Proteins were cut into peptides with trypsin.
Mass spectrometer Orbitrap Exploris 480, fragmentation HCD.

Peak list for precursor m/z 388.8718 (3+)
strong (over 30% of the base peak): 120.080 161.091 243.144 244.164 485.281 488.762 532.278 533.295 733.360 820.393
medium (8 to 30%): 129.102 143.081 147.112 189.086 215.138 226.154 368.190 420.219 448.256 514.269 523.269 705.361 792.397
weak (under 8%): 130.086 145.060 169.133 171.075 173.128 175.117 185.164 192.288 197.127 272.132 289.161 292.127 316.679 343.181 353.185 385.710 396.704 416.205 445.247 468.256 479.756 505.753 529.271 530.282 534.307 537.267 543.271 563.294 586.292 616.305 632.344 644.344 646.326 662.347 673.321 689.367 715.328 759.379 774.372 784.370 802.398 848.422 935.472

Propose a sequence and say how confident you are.
TSSLRGDGFPK [high]

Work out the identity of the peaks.
120.080: immonium F | 129.102: y1-H2O | 130.086: y1-NH3 | 147.112: y1 | 161.091: a2 | 171.075: b2-H2O | 189.086: b2 | 226.154: y2-H2O | 244.164: y2 | 445.247: y8 2+ | 448.256: y4 | 479.756: y9-H2O 2+ | 488.762: y9 2+ | 523.269: y10-H2O 2+ | 532.278: y10 2+ | 759.379: y7-NH3 | 774.372: b8